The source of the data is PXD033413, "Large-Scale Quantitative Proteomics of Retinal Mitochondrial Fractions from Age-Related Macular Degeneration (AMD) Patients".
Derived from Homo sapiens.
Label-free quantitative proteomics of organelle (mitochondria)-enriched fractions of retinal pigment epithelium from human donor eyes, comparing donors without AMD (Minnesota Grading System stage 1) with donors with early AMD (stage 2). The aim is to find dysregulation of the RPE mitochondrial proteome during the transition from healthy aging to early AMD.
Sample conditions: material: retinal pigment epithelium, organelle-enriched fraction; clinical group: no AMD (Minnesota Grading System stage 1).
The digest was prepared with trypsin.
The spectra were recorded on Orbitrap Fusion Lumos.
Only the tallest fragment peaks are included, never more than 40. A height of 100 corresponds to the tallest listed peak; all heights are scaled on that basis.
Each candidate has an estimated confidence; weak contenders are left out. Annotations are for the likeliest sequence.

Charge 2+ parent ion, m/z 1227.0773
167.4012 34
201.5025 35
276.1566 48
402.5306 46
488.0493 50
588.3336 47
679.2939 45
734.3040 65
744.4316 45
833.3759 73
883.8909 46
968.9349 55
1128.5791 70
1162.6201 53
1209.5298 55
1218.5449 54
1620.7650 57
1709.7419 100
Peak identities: 276.16 is y2 +EK, 588.33 is y5 +AIQ, 744.43 is y7 +GV, 1620.77 is y14, 734.30 is b6, 833.38 is b7 +V, 1709.74 is b14, 883.89 is b15^2 +G, 968.93 is b17^2 +VA, 1218.54 is prec-17^2
Leading candidate: HIDC[+57.0215]AHVYQNENEVGVAIQEK - 90%
Mods: carbamidomethylation on C4
Mass error: -1.7 ppm
Share of listed intensity explained: 60%
Bond coverage: 7 of 20
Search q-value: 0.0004
Neutral mass: 2452.140 Da
Residues the ladder does not order: H1-H6, Y8-V14, I18-Q19, E20-K21